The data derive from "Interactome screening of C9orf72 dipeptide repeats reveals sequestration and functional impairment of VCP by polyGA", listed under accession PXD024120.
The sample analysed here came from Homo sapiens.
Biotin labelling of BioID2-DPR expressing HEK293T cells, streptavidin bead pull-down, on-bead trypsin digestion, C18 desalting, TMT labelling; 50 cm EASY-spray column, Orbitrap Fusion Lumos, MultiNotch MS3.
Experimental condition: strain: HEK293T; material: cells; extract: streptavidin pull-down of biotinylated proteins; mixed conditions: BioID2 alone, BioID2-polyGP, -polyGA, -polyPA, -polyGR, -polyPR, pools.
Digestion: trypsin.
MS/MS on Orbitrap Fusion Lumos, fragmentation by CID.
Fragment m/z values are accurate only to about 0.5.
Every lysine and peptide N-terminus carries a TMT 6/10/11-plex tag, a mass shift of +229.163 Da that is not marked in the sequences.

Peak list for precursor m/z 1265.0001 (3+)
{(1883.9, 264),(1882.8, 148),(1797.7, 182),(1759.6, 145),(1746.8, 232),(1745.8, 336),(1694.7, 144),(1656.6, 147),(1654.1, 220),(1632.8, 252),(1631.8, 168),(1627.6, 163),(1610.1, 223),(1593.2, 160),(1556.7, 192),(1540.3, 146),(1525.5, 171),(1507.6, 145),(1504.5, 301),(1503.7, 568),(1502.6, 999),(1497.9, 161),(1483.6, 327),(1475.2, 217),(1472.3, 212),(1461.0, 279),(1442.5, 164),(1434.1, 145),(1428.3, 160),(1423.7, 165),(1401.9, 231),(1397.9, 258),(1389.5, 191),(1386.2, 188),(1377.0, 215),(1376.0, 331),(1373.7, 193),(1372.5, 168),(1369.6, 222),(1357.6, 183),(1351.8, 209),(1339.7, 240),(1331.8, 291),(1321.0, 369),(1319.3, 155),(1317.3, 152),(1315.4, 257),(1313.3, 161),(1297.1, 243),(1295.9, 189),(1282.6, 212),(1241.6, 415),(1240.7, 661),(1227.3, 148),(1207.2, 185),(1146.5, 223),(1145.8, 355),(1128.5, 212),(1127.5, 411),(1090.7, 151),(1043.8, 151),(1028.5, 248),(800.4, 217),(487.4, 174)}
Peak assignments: 1502.6 [y12], 1631.8 [y13], 1745.8 [y14], 1882.8 [y15], 1654.1 [y28^2], 487.4 [b3], 800.4 [b6], 1028.5 [b8], 1127.5 [b9], 1240.7 [b10], 1797.7 [b15], 1146.5 [b19^2], 1128.5 [b9 M+1], 1241.6 [b10 M+1], 1503.7 [y12 M+1], 1746.8 [y14 M+1]
ID: GSIPTDVEVLPTETEIHNEPFLTLWLTQVER
Assignment confidence: fairly confident
Modifications: only the fixed ones
Elemental formula: C169[13C]4H271N40[15N]O54
Theoretical neutral mass: 3791.9825 Da
Mass error: -1.1 ppm
Source protein: Proliferation marker protein Ki-67 (MKI67, P46013)
Protein positions: 424-454
Measured neutral mass: 3791.978 Da
Order not shown by the fragments: G1-I3, P4-D6, V7-E8, P11-E15, P20-R31